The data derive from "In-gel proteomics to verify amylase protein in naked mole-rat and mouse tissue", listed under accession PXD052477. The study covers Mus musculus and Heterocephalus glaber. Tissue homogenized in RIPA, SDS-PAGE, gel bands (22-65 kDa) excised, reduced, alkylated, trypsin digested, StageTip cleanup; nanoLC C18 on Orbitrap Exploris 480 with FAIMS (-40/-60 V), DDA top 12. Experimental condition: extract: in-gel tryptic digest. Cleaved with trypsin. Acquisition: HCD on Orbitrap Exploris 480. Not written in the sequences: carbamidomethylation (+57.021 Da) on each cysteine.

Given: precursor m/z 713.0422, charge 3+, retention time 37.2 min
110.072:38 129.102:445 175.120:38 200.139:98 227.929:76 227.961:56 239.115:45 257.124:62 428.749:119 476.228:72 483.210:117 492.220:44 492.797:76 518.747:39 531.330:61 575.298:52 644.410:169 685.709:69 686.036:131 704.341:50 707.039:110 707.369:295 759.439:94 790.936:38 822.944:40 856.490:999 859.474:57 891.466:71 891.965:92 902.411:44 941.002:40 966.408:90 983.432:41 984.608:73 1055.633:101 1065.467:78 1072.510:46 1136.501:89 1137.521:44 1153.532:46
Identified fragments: 175.12 = y1+, 531.33 = y5+, 644.41 = y6+, 759.44 = y7+, 856.49 = y8+, 428.75 = y8++, 492.80 = y9++, 1055.63 = y10+, 822.94 = y15++, 891.47 = y16++, 941.00 = y17++, 257.12 = b2+, 983.43 = b8+, 492.22 = b8++, 1153.53 = b10+, 790.94 = y15-CH4SO++, 859.47 = y16-CH4SO++, 239.12 = b2-H2O+, 476.23 = b4-NH3+, 575.30 = b5-NH3+, 704.34 = b6-NH3+, 966.41 = b8-NH3+, 483.21 = b8-H2O++, 1065.47 = b9-NH3+, 1136.50 = b10-NH3+, 707.04 = precursor-H2O+++, 707.37 = precursor-NH3+++, 200.14 = int AK, 110.07 = imm H, 891.97 = y16++ iso1
Possible identities:
1. QQVHVEM(+15.99)DVAKPDLTAALR [99%]
Modified residues: oxidation on M7
Molecular formula: C91H153N27O30S
Calculated mass: 2136.0997 Da
Error: +2.4 ppm
Explained intensity: 76%
Bond coverage: 11 of 18